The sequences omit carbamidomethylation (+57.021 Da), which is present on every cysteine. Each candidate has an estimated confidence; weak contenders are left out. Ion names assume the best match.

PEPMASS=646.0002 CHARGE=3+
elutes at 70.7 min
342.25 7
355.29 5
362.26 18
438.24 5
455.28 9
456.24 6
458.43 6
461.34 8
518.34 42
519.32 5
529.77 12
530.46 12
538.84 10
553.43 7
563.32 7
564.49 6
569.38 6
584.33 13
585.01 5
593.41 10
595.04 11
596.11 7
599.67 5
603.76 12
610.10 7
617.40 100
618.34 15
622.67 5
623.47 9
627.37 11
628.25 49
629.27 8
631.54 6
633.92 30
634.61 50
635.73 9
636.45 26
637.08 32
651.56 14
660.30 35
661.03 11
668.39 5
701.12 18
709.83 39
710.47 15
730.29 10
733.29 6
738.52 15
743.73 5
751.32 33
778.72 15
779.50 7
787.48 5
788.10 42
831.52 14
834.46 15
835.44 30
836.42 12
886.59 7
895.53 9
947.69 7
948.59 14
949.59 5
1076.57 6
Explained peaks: 362.26 (y(3)), 461.34 (y(4)), 518.34 (y(5)), 519.32 (b(4)), 553.43 (b(9)++), 584.33 (y(11)-H2O++), 593.41 (y(11)++), 595.04 (b(10)-H2O++), 603.76 (b(10)++), 617.40 (y(6)), 618.34 (y(6) iso1), 651.56 (b(11)-H2O++), 660.30 (b(11)++), 701.12 (b(12)-H2O++ or y(13)-NH3++), 709.83 (b(12)++ or y(13)++), 733.29 (b(6)-H2O), 738.52 (b(13)++), 751.32 (b(6)), 788.10 (b(14)++), 831.52 (y(8) or b(15)++), 886.59 (b(16)-H2O++), 895.53 (b(16)++ or y(16)-H2O++)
Candidate sequences:
1. KFDQMTPEQTIVGVSQK	firm
Chemical formula: C84H138N22O28S | Calculated monoisotopic mass: 1934.9772 Da | Precursor mass error: +0.8 ppm | Share of listed intensity explained: 48% | Cleavages seen: 8 of 16 | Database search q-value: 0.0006 | From protein: Vacuolar import and degradation protein 27 (VID27, P40157) | Position in protein: 523-539 | Neutral mass: 1934.979 Da

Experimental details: The sample was obtained from Saccharomyces cerevisiae. The sample: material: daughter cells; treatment: alpha-factor synchronization; time: one cell cycle after G1 release; fraction: fraction 11. Digestion protease: trypsin. Spectrometer: LTQ Orbitrap. Expect fragment mass errors of up to 0.5 m/z.